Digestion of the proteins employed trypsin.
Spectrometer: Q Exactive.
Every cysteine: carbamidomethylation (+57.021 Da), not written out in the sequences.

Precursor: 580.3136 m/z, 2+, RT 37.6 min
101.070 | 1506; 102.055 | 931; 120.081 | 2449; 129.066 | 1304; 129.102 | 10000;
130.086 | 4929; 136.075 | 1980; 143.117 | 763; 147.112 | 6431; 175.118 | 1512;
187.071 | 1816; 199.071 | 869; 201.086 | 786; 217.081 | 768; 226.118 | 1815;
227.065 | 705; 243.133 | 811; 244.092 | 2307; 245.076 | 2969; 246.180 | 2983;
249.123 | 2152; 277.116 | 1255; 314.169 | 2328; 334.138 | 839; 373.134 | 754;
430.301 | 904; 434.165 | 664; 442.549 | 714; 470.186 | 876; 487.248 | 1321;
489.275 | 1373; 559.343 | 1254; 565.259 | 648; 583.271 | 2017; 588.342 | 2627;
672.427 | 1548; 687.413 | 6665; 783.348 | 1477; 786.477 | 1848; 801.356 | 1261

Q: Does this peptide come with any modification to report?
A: Modifications to report: none.

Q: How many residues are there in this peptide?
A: A total of 10 residues.

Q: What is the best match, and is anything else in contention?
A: EDDKIEAIVK (almost certain, 99%)

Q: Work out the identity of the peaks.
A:
- 147.112: y1+
- 246.180: y2+
- 430.301: y4+
- 559.343: y5+
- 672.427: y6+
- 245.076: b2+
- 801.356: b7+
- 129.102: y1-H2O+
- 130.086: y1-NH3+
- 227.065: b2-H2O+
- 470.186: b4-H2O+
- 583.271: b5-H2O+
- 783.348: b7-H2O+
- 102.055: a1+
- 217.081: a2+
- 314.169: internal-IEA

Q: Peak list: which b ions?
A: b2 and b7.

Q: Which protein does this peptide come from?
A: Adenylate kinase (adk, A0AA87NPV4, Treponema medium), residues 156 to 165.